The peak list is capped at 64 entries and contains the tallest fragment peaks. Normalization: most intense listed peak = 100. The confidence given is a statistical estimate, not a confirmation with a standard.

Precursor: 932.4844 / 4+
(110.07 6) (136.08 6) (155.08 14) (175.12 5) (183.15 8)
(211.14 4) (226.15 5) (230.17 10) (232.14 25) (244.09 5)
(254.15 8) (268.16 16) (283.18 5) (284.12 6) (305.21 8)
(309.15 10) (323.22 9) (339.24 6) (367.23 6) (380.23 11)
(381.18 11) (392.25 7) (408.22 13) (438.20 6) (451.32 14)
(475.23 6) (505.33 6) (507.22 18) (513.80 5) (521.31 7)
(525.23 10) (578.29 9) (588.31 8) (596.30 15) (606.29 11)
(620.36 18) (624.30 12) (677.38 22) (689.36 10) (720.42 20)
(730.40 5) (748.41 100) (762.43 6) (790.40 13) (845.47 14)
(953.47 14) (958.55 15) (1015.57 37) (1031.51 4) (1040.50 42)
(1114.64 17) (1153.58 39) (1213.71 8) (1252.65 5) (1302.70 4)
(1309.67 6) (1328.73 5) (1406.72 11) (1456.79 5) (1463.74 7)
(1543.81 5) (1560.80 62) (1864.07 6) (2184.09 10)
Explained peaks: y1 175.12; y2 232.14; y4 475.23; y5 588.31; y6 689.36; y7 790.40; y8 953.47; y9 1040.50; y10 1153.58; y11 1252.65; y12 1309.67; y13 1406.72; y14 1463.74; y15 1560.80; y22 2184.09; b1 392.25; b2 505.33; b3 620.36; b4 677.38; b5 748.41; b6 845.47; b7 958.55; b8 1015.57; b9 1114.64; b10 1213.71; b11 1328.73; b12 1456.79; b5-H2O 730.40; a5 720.42; int PG 155.08; int PI-CO 183.15; int PI 211.14; int DQ 244.09; int VPG 254.15; int PIG 268.16; int PGE 284.12; int PGPG 309.15; int PIGV 367.23; int PPGE 381.18; int PGPGV 408.22; int PPGEG 438.20; int PGPGVI 521.31; int PPGEGS 525.23; immonium Y 136.08; intact tag 305.21
Putative peptide: [+304.2071]-SLDGAPIGVVDQSPPGEGSVPGPGVISYTTIQDGR (high, 99%)
Monoisotopic mass: 3725.9073 Da | Matched intensity: 81% | Bond coverage: 27 of 34 | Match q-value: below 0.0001 | Protein: Band 4.1-like protein 2 (Epb41l2, O70318) | Organism: Mus musculus | Order taken from the database: P14-V20, Q32-D33

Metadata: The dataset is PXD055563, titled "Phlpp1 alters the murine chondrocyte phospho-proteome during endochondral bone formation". Species sampled: Mus musculus. Proteins were subjected to digestion with trypsin. Which instrument? Orbitrap Fusion Lumos.